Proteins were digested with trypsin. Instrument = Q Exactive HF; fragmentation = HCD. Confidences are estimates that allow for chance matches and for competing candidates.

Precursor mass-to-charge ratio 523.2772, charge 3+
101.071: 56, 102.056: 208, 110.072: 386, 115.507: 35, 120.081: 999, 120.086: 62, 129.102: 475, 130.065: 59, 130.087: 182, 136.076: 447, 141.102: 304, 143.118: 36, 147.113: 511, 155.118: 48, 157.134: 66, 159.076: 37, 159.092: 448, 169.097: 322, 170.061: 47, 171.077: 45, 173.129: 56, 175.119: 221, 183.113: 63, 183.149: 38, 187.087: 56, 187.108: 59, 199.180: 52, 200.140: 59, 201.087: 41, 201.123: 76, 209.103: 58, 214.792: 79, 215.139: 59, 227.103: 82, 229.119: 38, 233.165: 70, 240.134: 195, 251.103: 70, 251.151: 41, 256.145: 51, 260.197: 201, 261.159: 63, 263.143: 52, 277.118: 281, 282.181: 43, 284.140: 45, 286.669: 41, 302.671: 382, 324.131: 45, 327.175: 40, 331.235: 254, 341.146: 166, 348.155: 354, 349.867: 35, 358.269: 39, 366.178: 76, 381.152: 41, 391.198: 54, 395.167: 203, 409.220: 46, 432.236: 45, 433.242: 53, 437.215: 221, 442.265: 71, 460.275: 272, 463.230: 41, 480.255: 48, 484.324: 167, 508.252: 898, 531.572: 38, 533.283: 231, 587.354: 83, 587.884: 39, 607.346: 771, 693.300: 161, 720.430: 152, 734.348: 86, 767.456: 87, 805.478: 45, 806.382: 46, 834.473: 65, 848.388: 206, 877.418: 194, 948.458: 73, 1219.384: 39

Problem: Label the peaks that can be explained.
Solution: 147.11 -> y1 +K, 260.20 -> y2 +L, 331.24 -> y3 +A, 460.28 -> y4 +E, 607.35 -> y5 +F, 720.43 -> y6 +I, 834.47 -> y7 +N, 229.12 -> b2 +LD, 366.18 -> b3 +H, 437.22 -> b4 +A, 508.25 -> b5 +A, 734.35 -> b7 +PE, 848.39 -> b8 +N, 129.10 -> y1-18, 130.09 -> y1-17, 442.27 -> y4-18, 201.12 -> a2, 409.22 -> a4, 480.26 -> a5, 141.10 -> int. AP-28, 169.10 -> int. AP, 201.09 -> int. EA, 209.10 -> int. HA, 227.10 -> int. PE, 233.17 -> int. IF-28, 240.13 -> int. AAP, 261.16 -> int. IF, 277.12 -> int. FE, 324.13 -> int. DHA, 341.15 -> int. PEN, 348.16 -> int. FEA, 395.17 -> int. DHAA, 102.06 -> immonium E, 110.07 -> immonium H, 120.08 -> immonium F

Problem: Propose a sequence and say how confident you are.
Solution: LDHAAPENIFEALK (99%)

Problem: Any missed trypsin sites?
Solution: Count: 0.